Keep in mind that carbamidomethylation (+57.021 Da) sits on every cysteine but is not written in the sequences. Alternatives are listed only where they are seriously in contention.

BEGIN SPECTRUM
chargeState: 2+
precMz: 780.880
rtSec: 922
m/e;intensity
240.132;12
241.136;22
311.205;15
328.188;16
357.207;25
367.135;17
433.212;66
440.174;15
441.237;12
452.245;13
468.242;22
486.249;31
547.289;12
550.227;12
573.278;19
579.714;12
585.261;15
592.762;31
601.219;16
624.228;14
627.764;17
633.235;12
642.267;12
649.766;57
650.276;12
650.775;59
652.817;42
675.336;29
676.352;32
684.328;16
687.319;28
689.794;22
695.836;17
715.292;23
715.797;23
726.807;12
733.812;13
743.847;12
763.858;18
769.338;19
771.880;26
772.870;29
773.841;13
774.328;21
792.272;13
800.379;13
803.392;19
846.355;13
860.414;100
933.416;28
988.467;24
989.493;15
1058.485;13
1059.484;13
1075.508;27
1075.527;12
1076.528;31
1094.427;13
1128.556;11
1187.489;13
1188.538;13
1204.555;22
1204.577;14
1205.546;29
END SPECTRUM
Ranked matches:
1) VASVESQGQEISGNR - firm, 99%
Mods: none; Formula: C62H105N21O26; Calculated mass: 1559.7540 Da; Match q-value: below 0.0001; Precursor neutral mass: 1559.745 Da; Order not fixed by the main ion series: V1-A2, S3-V4, E10-I11, S12-R15
Peak labels:
ion	m/z
b3-18	240.132
b4	357.207
y4	433.212
b5-18	468.242
b5	486.249
b6	573.278
y6	675.336
b7-17	684.328
y13-17(2+)	687.319
y13(2+)	695.836
prec-18(2+)	771.880
y7	803.392
y8	860.414
y9	988.467
y10-17	1058.485
y10-17 iso1	1059.484
y10	1075.508
b11	1128.556
y11	1204.555

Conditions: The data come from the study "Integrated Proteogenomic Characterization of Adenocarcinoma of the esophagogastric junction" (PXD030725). The sample is from Homo sapiens. Experimental condition: material: esophagogastric junction tissue. For digestion, trypsin was used. Note that the instrument was autoflex.